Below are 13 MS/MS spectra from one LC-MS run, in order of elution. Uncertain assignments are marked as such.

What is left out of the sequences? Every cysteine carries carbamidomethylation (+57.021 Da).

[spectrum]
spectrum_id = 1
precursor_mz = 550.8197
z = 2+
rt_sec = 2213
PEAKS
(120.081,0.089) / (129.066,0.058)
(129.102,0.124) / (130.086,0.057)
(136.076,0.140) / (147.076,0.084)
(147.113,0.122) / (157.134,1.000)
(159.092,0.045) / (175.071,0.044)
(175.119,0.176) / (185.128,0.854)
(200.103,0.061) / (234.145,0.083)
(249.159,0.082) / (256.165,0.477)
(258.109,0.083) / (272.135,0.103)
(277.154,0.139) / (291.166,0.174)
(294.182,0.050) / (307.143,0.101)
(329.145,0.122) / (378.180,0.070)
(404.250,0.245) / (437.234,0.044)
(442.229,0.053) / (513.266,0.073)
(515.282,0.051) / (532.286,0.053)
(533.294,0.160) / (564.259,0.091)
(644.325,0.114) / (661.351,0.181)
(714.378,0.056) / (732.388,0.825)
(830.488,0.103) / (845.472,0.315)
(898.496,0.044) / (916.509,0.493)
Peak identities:
  147.113 y1
  234.145 y2
  291.166 y3
  404.250 y4
  533.294 y5
  661.351 y6
  732.388 y7
  845.472 y8
  916.509 y9
  185.128 b2
  256.165 b3
  129.102 y1-H2O
  130.086 y1-NH3
  515.282 y5-H2O
  644.325 y6-NH3
  714.378 y7-H2O
  898.496 y9-H2O
  157.134 a2
  200.103 AQ internal
  258.109 QE internal
  329.145 AQE internal
  442.229 IAQE internal
Candidates, best first:
1) ALAIAQELGSK [firm]
Protein's organism: Homo sapiens
Order not shown by the fragments: A1-L2

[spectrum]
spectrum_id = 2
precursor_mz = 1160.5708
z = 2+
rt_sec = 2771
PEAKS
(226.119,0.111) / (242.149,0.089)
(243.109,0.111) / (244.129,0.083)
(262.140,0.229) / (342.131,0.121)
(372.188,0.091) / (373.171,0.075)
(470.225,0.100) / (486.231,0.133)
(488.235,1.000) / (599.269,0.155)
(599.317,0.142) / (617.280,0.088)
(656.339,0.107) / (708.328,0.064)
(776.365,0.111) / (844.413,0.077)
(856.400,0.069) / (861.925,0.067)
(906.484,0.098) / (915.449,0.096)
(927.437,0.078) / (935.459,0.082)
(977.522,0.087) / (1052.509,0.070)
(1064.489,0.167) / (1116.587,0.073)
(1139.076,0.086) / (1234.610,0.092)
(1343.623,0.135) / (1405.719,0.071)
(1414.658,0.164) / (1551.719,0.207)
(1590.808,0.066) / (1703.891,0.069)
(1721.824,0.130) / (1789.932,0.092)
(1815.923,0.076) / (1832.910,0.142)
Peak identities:
  262.140 y2
  488.235 y4
  617.280 y5
  844.413 y7
  915.449 y8
  1052.509 y9
  1343.623 y12
  1414.658 y13
  1551.719 y14
  776.365 y14++
  1721.824 y16
  244.129 b2
  372.188 b3
  486.231 b4
  599.317 b5
  656.339 b6
  906.484 b8
  977.522 b9
  1405.719 b13
  1590.808 b15
  1703.891 b16
  1832.910 b17
  373.171 y3-H2O
  470.225 y4-H2O
  599.269 y5-H2O
  226.119 b2-H2O
  242.149 LQ internal
  243.109 QN internal
  342.131 PED internal
Candidates, best first:
1) [Carbamyl]-SLQNLGIHAGAYHANLEPEDK [firm]
Protein's organism: Homo sapiens
Order not shown by the fragments: S1-L2, G10-Y12, P18-E19, D20-K21

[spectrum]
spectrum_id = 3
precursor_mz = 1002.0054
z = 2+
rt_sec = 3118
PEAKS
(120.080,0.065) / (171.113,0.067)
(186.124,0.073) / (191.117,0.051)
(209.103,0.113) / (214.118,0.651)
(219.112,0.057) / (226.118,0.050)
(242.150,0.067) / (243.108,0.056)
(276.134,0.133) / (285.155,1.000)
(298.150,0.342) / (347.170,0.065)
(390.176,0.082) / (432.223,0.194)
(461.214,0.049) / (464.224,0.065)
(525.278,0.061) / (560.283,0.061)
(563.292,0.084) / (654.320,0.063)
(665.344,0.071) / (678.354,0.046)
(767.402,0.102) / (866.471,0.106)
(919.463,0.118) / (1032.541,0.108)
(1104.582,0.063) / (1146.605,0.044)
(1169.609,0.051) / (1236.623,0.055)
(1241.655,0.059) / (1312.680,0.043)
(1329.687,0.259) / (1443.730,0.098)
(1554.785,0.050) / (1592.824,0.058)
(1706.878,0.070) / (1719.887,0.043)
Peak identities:
  298.150 y3
  525.278 y5
  654.320 y6
  767.402 y7
  866.471 y8
  1104.582 y10
  1329.687 y12
  665.344 y12++
  1443.730 y13
  214.118 b2
  285.155 b3
  432.223 b4
  560.283 b5
  186.124 a2
  171.113 VA internal
  191.117 AF-CO internal
  209.103 HA internal
  219.112 AF internal
  226.118 PQ internal
  243.108 QN internal
  276.134 FQ internal
  347.170 AFQ internal
  390.176 FQN internal
  461.214 AFQN internal
  464.224 PQTH internal
  563.292 PQTHV internal
  120.080 imm. F
Candidates, best first:
1) [Carbamyl]-AVAFQNPQTHVIENLHAA [firm]
Protein's organism: Homo sapiens
Order not shown by the fragments: A1-V2, P7-Q8, T9-H10, N14-L15, H16-A18

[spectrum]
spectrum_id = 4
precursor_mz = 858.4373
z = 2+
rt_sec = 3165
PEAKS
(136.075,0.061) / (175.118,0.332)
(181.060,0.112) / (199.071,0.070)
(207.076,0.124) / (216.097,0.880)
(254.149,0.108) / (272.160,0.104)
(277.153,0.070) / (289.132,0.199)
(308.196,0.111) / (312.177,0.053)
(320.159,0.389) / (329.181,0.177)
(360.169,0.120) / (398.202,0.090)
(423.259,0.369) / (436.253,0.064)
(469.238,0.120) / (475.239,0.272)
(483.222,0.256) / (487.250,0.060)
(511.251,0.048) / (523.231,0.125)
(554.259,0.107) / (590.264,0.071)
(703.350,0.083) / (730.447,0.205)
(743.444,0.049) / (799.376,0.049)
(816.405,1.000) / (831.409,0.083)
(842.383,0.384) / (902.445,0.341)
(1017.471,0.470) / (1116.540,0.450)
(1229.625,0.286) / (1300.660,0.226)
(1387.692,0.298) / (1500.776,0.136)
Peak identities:
  175.118 y1
  312.177 y2
  475.239 y3
  590.264 y4
  703.350 y5
  831.409 y6
  902.445 y7
  1017.471 y8
  1116.540 y9
  1229.625 y10
  1300.660 y11
  1387.692 y12
  1500.776 y13
  216.097 b2
  329.181 b3
  487.250 b5
  199.071 b2-NH3
  398.202 b4-H2O
  469.238 b5-H2O
  254.149 LSA-H2O internal
  272.160 LSA internal
  136.075 imm. Y
Candidates, best first:
1) SQLSALVDAQLDYHR [firm]
Protein's organism: Homo sapiens
Order not shown by the fragments: S1-Q2

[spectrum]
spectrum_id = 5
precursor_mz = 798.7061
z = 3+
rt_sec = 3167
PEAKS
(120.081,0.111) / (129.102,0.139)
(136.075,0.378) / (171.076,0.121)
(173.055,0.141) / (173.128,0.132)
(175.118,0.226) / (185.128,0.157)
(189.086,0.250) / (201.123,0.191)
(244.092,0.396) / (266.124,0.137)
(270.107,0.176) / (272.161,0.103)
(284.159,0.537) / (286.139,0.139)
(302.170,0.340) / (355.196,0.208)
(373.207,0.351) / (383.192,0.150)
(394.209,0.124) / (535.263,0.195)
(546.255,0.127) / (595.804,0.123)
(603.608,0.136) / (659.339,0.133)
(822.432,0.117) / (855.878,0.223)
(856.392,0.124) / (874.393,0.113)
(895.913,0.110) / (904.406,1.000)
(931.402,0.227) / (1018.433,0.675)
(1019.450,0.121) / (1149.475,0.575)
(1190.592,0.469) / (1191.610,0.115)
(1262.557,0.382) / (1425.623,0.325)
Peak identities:
  175.118 y1
  535.263 y4
  931.402 y8
  1018.433 y9
  1149.475 y10
  1262.557 y11
  1425.623 y12
  855.878 y15++
  904.406 y16++
  189.086 b2
  302.170 b3
  373.207 b4
  171.076 b2-H2O
  284.159 b3-H2O
  355.196 b4-H2O
  173.055 N[Deamidated]G internal
  173.128 SL-CO internal
  185.128 LA internal
  201.123 SL internal
  270.107 PN[Deamidated]G internal
  272.161 SLA internal
  286.139 AVD internal
  383.192 AVDP internal
  546.255 PN[Deamidated]GLY internal
  659.339 PN[Deamidated]GLYL internal
  136.075 imm. Y
Candidates, best first:
1) TSLAVDPN[Deamidated]GLYLMSGSHDCSIR [good]
Order not shown by the fragments: T1-S2, V5-D6, N8-L10, G15-D18, C19-I21

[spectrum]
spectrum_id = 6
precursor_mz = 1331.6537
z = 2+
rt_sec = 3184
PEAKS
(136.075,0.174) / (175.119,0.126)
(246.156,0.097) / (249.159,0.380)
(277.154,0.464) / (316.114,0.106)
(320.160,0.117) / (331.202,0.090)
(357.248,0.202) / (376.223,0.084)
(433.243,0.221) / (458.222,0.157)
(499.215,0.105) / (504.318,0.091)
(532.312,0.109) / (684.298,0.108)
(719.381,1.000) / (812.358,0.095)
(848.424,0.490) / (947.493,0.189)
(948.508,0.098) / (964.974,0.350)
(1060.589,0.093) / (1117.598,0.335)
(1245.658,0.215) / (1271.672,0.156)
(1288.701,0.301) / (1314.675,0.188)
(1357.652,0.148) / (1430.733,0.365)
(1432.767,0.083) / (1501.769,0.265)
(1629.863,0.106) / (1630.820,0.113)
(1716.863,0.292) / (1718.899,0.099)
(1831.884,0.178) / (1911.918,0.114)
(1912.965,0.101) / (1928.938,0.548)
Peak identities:
  175.119 y1
  246.156 y2
  719.381 y6
  848.424 y7
  947.493 y8
  1117.598 y10
  1245.658 y11
  1430.733 y13
  1501.769 y14
  1716.863 y16
  1831.884 y17
  1928.938 y18
  964.974 y18++
  277.154 b2
  376.223 b3
  433.243 b4
  532.312 b5
  1911.918 y18-NH3
  249.159 a2
  504.318 a5
  499.215 PN[Deamidated]SQA internal
  136.075 imm. Y
Candidates, best first:
1) YLVGVSDPN[Deamidated]SQAGQQGLVEPTQFAR [fair]
2) YLVGVSDPNSQ[Deamidated]AGQQGLVEPTQFAR [speculative]
Too few site-determining ions to place the modification firmly.
Protein's organism: Homo sapiens

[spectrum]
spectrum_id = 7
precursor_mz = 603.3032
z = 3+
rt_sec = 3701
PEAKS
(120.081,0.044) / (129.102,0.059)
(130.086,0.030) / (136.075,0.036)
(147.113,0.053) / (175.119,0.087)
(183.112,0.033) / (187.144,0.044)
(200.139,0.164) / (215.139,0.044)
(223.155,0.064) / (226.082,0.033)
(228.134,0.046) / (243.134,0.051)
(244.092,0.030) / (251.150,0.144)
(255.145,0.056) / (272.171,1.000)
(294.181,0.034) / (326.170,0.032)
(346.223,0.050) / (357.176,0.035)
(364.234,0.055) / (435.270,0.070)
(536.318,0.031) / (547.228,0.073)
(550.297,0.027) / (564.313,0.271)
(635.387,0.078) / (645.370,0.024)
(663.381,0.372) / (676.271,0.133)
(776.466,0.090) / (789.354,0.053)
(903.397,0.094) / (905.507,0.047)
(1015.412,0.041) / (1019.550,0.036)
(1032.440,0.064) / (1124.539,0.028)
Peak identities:
  175.119 y1
  272.171 y2
  547.228 y4
  676.271 y5
  789.354 y6
  903.397 y7
  1032.440 y8
  251.150 b2
  364.234 b3
  435.270 b4
  564.313 b5
  663.381 b6
  776.466 b7
  905.507 b8
  1019.550 b9
  255.145 y2-NH3
  1015.412 y8-NH3
  346.223 b3-H2O
  645.370 b6-H2O
  223.155 a2
  536.318 a5
  635.387 a6
  200.139 NL-CO internal
  215.139 IE-CO internal
  226.082 EN-H2O internal
  228.134 NL internal
  243.134 IE internal
  244.092 EN internal
  357.176 IEN internal
Candidates, best first:
1) HLLAEVIENLECDPR [firm]
Protein's organism: Homo sapiens
Order not shown by the fragments: H1-L2, C12-D13

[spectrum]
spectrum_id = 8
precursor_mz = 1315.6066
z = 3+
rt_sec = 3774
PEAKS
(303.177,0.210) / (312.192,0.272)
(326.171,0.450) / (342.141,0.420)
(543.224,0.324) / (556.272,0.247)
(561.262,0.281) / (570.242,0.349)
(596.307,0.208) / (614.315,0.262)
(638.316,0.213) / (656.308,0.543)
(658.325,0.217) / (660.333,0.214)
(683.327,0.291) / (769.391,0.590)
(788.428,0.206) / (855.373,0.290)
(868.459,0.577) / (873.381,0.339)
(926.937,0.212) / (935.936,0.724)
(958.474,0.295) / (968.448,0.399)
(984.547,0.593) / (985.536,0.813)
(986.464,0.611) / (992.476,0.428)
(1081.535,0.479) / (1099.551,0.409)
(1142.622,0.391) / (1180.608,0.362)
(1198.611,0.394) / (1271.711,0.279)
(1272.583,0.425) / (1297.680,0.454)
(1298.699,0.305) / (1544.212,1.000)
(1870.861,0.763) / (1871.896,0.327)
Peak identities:
  303.177 y2
  561.262 y4
  660.333 y5
  788.428 y6
  984.547 y8
  1142.622 y10
  1870.861 y16
  935.936 y16++
  992.476 y17++
  1544.212 y26++
  342.141 b3
  556.272 b5
  926.937 y16-H2O++
  312.192 PLT internal
  326.171 PID internal
  570.242 PIDDE internal
  614.315 PLTSSQ internal
  683.327 PIDDEI internal
Candidates, best first:
1) [Carbamyl]-SNPLTSSQPIDDEIYEELPEEEEDSAPVKVEEQR [good]
Protein's organism: Homo sapiens
Order not shown by the fragments: S1-P3, L4-T5, S6-Q8, P9-E17, P19-D24, S25-A26, P27-V28, Q33-R34

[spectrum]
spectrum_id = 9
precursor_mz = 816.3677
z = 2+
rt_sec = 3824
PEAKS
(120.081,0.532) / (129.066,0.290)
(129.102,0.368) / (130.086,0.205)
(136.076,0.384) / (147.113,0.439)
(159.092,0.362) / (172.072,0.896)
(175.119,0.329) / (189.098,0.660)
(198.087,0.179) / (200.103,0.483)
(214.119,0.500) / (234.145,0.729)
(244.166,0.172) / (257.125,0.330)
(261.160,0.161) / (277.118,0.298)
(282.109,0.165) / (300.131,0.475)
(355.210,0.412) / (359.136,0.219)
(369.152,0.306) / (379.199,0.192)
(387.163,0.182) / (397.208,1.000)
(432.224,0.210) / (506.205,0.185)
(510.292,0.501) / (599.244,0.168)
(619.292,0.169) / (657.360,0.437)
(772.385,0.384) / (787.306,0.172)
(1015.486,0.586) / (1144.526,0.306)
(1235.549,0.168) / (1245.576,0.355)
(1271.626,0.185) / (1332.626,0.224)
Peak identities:
  147.113 y1
  234.145 y2
  397.208 y3
  510.292 y4
  657.360 y5
  772.385 y6
  1015.486 y8
  1144.526 y9
  1245.576 y10
  172.072 b2
  300.131 b3
  387.163 b4
  129.102 y1-H2O
  130.086 y1-NH3
  379.199 y3-H2O
  369.152 b4-H2O
  599.244 b6-H2O
  200.103 AQ internal
  261.160 FL internal
  359.136 GWD internal
  506.205 GWDF internal
  120.081 imm. F
  136.076 imm. Y
  159.092 imm. W
Candidates, best first:
1) [Carbamyl]-GAQSTEGWDFLYSK [firm]
Protein's organism: Homo sapiens
Order not shown by the fragments: G1-A2, G7-W8

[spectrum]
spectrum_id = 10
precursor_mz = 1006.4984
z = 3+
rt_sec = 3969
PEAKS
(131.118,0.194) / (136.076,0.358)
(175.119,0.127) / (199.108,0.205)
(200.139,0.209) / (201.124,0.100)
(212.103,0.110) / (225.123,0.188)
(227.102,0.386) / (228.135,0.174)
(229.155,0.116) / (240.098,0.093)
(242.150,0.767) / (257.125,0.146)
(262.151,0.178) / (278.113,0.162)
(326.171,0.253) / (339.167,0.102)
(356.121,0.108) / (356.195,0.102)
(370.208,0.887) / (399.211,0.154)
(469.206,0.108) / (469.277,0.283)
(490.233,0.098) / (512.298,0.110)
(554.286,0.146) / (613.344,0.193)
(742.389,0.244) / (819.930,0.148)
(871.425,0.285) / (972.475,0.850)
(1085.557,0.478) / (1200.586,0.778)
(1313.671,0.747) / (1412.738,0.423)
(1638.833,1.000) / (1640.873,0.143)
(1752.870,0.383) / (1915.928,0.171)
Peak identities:
  175.119 y1
  262.151 y2
  399.211 y3
  512.298 y4
  613.344 y5
  742.389 y6
  871.425 y7
  972.475 y8
  1085.557 y9
  1200.586 y10
  1313.671 y11
  1412.738 y12
  1638.833 y14
  1752.870 y15
  1915.928 y16
  242.150 b2
  370.208 b3
  469.277 b4
  225.123 b2-NH3
  199.108 PE-CO internal
  200.139 QV-CO internal
  201.124 SI internal
  212.103 NP internal
  227.102 PE internal
  228.135 QV internal
  257.125 QQ internal
  278.113 YN internal
  326.171 PEV internal
  356.195 QQV internal
  490.233 QVFD internal
  554.286 PEVLD internal
  136.076 imm. Y
Candidates, best first:
1) IQQVFDNGSIYNPEVLDITEETLHSR [firm]
Protein's organism: Homo sapiens
Order not shown by the fragments: I1-Q2, F5-I10, P13-E14

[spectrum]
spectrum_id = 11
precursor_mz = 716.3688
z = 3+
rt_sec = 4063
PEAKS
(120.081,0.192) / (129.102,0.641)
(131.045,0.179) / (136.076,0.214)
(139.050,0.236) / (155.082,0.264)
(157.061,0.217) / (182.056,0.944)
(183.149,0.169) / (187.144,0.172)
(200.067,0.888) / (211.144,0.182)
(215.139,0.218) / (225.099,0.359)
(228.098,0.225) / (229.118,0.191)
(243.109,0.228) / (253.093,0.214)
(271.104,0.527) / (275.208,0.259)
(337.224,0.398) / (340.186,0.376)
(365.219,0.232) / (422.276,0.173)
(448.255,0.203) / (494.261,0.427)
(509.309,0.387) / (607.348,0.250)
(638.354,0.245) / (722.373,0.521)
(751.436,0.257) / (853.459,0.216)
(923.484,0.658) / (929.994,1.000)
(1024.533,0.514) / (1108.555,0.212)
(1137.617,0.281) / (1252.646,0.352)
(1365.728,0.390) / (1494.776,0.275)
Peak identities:
  275.208 y2
  422.276 y3
  509.309 y4
  638.354 y5
  751.436 y6
  923.484 y8
  1024.533 y9
  1137.617 y10
  1252.646 y11
  1365.728 y12
  1494.776 y13
  929.994 y17++
  131.045 b1
  129.102 y1-H2O
  200.067 b2-H2O
  271.104 b3-H2O
  155.082 PG internal
  183.149 PL-CO internal
  187.144 LT-CO internal
  211.144 PL internal
  215.139 LT internal
  229.118 LD internal
  340.186 PLE internal
  365.219 PGPL internal
  494.261 PGPLE internal
  607.348 PGPLEL internal
  120.081 imm. F
Candidates, best first:
1) [Carbamyl]-SSAPGPLELDLTGDLESFKK [firm]
Protein's organism: Homo sapiens
Order not shown by the fragments: S2-A3, P4-L7, G13-D14

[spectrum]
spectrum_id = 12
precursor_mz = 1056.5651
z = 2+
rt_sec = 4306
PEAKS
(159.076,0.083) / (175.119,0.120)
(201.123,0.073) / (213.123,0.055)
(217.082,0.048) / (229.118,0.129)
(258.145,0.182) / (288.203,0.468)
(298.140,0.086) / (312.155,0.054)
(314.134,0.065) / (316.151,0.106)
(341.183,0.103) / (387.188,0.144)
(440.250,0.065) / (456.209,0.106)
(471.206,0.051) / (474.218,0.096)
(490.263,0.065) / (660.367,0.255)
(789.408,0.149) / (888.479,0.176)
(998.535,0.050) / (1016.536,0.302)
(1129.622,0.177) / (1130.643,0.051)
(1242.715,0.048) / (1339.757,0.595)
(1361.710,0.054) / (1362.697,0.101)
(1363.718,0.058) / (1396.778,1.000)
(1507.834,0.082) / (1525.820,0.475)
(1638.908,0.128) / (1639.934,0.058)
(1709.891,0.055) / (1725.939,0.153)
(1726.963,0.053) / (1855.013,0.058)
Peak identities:
  175.119 y1
  288.203 y2
  490.263 y4
  660.367 y6
  789.408 y7
  888.479 y8
  1016.536 y9
  1129.622 y10
  1242.715 y11
  1339.757 y12
  1396.778 y13
  1525.820 y14
  1638.908 y15
  1725.939 y16
  159.076 b2
  258.145 b3
  387.188 b4
  474.218 b5
  1709.891 b17
  998.535 y9-H2O
  456.209 b5-H2O
  201.123 SL internal
  217.082 ES internal
  229.118 VE internal
  298.140 VES-H2O internal
  316.151 VES internal
Candidates, best first:
1) SAVESLEGPLLQVEGLSDLR [firm]
Protein's organism: Homo sapiens
Order not shown by the fragments: S1-A2, G15-L16

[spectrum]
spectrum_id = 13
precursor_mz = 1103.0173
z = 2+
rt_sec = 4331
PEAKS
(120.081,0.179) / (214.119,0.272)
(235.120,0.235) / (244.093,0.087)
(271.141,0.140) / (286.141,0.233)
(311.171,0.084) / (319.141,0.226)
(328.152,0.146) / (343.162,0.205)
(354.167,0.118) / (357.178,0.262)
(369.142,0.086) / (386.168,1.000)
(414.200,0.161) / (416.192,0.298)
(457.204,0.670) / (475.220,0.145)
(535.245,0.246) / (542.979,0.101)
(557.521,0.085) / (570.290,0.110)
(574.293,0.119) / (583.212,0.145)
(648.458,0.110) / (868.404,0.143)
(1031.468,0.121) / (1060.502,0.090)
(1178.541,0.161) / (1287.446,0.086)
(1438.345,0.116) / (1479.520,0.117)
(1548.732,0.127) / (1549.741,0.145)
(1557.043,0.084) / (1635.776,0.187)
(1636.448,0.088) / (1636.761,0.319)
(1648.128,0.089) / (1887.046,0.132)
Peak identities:
  319.141 y2
  416.192 y3
  868.404 y7
  1031.468 y8
  1178.541 y9
  1548.732 y13
  1635.776 y14
  214.119 b2
  271.141 b3
  386.168 b4
  457.204 b5
  570.290 b6
  535.245 y4-H2O
  235.120 HP internal
  244.093 GDA internal
  286.141 LGD internal
  357.178 LGDA internal
  120.081 imm. F
  1549.741 y13 iso1
Candidates, best first:
1) [Carbamyl]-GLGDAISAEGLFYSEVHPHY [firm]
Protein's organism: Homo sapiens
Order not shown by the fragments: G1-L2, A8-L11, S14-H17, H19-Y20

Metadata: Sampled organism(s): Homo sapiens. Fragmented by HCD.